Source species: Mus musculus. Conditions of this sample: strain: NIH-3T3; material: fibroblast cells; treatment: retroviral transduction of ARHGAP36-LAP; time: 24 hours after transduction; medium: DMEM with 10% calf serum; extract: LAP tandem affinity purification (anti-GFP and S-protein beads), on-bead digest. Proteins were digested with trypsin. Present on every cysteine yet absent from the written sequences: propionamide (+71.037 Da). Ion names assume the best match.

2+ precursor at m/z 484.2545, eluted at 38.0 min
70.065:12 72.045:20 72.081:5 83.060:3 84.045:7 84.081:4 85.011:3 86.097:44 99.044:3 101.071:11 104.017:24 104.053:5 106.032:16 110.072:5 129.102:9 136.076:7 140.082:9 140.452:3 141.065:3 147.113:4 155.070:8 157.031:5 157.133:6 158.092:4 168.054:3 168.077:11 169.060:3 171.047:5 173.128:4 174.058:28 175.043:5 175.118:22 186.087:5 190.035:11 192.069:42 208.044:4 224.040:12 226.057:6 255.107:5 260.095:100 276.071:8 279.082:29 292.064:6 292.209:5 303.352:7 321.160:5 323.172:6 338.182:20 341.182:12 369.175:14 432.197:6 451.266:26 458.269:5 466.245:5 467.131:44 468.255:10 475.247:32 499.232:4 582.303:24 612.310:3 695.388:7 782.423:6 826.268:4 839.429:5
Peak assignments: imm. L/I (86.097), precursor-18^2 (475.247), y3 (451.266), y4 (582.303), y1 (175.118), y2 (338.182), b4-17 (369.175), b2-18 (168.077), a1 (101.071), y5 (695.388), imm. Q-17 (84.045), imm. Y (136.076), y6 (782.423), b3-18 (255.107), y7 (839.429), b2 (186.087), imm. M (104.053), y2-17 (321.160), a2 (158.092), b5-18 (499.232), b6-18 (612.310), b2-17 (169.060)
Suggested sequence: QGSLMLYR
Confidence: near certain
Next best: none found
Chemical formula: C42H70N12O12S; Bond coverage: 7 of 7; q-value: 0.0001; Organism: Mus musculus; Measured neutral mass: 966.494 Da